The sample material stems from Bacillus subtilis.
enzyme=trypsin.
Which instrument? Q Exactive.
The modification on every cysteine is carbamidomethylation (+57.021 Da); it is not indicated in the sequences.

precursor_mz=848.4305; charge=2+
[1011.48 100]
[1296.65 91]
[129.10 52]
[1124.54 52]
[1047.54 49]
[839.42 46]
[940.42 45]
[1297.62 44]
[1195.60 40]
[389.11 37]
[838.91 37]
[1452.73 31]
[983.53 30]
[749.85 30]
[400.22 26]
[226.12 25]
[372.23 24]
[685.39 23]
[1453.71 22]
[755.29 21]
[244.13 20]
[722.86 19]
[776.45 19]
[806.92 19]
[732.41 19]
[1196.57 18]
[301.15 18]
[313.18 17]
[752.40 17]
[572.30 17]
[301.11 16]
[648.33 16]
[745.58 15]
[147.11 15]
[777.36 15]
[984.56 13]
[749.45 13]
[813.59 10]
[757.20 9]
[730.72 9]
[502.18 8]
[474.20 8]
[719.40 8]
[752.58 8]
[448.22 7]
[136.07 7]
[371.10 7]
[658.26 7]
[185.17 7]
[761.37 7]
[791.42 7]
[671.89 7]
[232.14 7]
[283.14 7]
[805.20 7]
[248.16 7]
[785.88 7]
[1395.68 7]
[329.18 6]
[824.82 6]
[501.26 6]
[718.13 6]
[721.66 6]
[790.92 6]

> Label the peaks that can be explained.
232.14: y2 +GR; 448.22: y4 +SE; 648.33: y6 +TV; 777.36: y7 +E; 940.42: y8 +Y; 1011.48: y9 +A; 1124.54: y10 +I; 1195.60: y11 +A; 1296.65: y12 +T; 1452.73: y14 +GV; 790.92: y15++ +K; 244.13: b2 +DK; 301.15: b3 +G; 400.22: b4 +V; 501.26: b5 +T; 572.30: b6 +A; 685.39: b7 +I; 761.37: b15++; 226.12: b2-H2O; 283.14: b3-H2O; 839.42: precursor-H2O++; 329.18: int GVTA; 136.07: immonium Y; 791.42: y15++ isotope

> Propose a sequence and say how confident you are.
DKGVTAIAYETVSEGR
Match confidence: 99%